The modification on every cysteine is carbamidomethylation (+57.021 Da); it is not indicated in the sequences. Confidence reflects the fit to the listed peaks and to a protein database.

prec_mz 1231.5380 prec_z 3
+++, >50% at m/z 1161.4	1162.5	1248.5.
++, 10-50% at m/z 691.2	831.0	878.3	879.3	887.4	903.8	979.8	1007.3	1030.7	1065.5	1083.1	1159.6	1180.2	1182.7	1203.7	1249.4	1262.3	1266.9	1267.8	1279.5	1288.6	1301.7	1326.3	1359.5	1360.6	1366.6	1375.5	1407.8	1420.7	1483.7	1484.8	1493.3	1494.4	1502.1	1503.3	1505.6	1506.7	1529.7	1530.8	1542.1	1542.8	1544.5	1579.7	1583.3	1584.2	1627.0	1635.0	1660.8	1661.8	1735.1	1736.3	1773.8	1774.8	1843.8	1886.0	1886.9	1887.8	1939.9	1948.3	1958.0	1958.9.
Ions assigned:
b14²⁺ 831.0
y8 878.3
b15²⁺ 887.4
y17²⁺ 903.8
y9 1007.3
y11 1161.4
y11 13C 1162.5
y12 1248.5
y12 13C 1249.4
b22²⁺ 1266.9
y24²⁺ or y13-NH3 1359.5
y14 1505.6
y14 13C 1506.7
b29²⁺ 1579.7
b14 1660.8
b14 13C 1661.8
b15 1773.8
b15 13C 1774.8
b16 1886.9
b16 13C 1887.8
b17 1958.0
b17 13C 1958.9
Top hit: ADDKVYPGEQ(-nh3)YTYM(ox)LLATEEQSPGEGDGNCVTR (confidence 30%)

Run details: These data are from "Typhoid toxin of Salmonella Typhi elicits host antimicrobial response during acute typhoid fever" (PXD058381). Organism(s): Homo sapiens. Plasma immunodepleted of 14 abundant proteins (MARS-14), acetone precipitated, S-Trap trypsin digestion; nanoLC (125 min gradient, C18) on Orbitrap Elite, label-free quantification with MaxQuant. The proteins were cleaved with trypsin. Data were collected with CID fragmentation on LTQ Orbitrap Elite. MS2 resolution: low (0.5 m/z tolerance).